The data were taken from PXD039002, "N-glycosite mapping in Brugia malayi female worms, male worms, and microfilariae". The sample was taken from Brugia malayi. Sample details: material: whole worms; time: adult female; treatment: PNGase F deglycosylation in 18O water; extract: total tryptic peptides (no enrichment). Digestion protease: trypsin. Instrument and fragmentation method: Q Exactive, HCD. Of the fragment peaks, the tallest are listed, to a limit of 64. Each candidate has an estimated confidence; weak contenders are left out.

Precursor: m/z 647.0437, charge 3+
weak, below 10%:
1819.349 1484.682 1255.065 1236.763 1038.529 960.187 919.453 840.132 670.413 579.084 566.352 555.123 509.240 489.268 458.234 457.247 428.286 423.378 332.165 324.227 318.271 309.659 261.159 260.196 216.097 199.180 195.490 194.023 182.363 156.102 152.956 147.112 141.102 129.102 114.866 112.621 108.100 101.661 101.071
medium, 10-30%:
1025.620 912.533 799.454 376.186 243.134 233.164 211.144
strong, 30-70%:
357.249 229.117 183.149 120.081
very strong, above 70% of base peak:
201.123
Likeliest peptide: DIFLSQPILLELEAPLK, 0.99
Modifications: none | Molecular formula: C92H151N19O26 | Monoisotopic mass: 1938.1078 Da | Error: +0.8 ppm | Intensity explained: 76% | Backbone bonds with an ion: 11 of 16 | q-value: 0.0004 | Protein match: Serine/threonine-protein phosphatase (bma-gsp-1, A0A0J9XZA1) | Position in protein: 44-60 | Observed mass: 1938.109 Da | Order not fixed by the main ion series: D1-I2, S5-I8, L12-E13
Fragment ions:
mz,ion
147.112,y1 +K
260.196,y2 +L
357.249,y3 +P
428.286,y4 +A
670.413,y6 +LE
799.454,y7 +E
912.533,y8 +L
1025.620,y9 +L
229.117,b2 +DI
376.186,b3 +F
489.268,b4 +L
129.102,y1-H2O
201.123,a2
183.149,int PI-CO
211.144,int PI
216.097,int SQ
233.164,int IF-CO
243.134,int LE
261.159,int IF
324.227,int PIL
566.352,int PILLE
101.071,immonium Q
120.081,immonium F